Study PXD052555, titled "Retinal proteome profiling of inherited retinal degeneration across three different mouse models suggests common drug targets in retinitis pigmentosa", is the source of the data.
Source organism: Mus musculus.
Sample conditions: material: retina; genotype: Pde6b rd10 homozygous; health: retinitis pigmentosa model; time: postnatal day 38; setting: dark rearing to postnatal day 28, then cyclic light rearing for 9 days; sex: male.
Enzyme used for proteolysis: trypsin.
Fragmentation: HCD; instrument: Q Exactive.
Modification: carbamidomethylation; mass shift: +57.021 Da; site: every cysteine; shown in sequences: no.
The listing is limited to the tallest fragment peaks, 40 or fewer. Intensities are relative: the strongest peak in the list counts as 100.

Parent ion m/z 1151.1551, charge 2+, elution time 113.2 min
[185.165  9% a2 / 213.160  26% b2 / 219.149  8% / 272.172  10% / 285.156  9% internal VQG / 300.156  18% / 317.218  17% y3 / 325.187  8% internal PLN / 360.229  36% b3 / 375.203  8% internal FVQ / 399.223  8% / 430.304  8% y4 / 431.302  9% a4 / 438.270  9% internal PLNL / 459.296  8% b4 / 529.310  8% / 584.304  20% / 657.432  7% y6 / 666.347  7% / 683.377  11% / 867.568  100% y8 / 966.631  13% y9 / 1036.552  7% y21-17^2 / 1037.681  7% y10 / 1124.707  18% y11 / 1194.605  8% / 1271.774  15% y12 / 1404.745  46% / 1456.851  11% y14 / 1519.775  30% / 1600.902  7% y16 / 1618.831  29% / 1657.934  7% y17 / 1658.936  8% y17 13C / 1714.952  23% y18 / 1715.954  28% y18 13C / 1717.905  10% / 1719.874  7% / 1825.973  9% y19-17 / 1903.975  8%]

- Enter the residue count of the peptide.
  Peptide length = 23 residues.

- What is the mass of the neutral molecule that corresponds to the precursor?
  2300.296 Da, obtained as 2 × (m/z − 1.00728).

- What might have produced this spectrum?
  VIFVQGGGSGQFSAVPLNLIGLK (0.99)

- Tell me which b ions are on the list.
  b2, b3 and b4.

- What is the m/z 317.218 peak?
  The peak at m/z 317.218 belongs to y3, i.e. the last 3 residues (GLK), charge 1+.